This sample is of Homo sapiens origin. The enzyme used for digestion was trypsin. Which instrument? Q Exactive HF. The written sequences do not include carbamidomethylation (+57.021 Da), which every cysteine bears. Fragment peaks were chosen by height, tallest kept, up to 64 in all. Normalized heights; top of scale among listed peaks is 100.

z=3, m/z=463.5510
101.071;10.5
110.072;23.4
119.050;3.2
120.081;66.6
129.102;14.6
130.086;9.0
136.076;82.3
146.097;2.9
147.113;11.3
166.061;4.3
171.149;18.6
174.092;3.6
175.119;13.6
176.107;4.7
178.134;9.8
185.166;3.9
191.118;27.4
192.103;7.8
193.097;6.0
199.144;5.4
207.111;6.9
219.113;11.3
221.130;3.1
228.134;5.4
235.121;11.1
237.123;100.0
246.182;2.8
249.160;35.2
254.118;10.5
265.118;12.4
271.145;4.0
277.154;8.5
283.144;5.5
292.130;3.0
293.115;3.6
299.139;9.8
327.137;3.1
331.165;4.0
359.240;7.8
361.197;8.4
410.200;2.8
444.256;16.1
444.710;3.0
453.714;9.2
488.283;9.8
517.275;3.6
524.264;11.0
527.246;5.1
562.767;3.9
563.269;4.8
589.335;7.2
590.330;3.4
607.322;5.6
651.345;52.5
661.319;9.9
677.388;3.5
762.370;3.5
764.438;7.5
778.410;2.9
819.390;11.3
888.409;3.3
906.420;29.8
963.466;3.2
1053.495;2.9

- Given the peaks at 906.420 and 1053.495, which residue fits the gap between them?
  The interval measures 147.075 and matches phenylalanine (F), residue mass 147.068.

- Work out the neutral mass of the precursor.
  1387.631 Da [(m/z − 1.00728) × 3].

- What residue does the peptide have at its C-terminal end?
  That is arginine (R).

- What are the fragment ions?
  y1 = 175.119, y2 = 361.197, y3 = 524.264, y4 = 661.319, y4 2+ = 331.165, y5 = 762.370, y6 = 819.390, y6 2+ = 410.200, y7 = 906.420, y7 2+ = 453.714, y8 = 1053.495, y8 2+ = 527.246, y9 2+ = 562.767, b2 = 265.118, y3-NH3 2+ = 254.118, y7-H2O = 888.409, y7-H2O 2+ = 444.710, a2 = 237.123, int(AF-CO) = 191.118, int(AF) = 219.113, int(FSG) = 292.130, H immonium = 110.072, F immonium = 120.081, Y immonium = 136.076, y9 2+ iso1 = 563.269

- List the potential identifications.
  TYAFSGTHYWR
Certainty: 0.99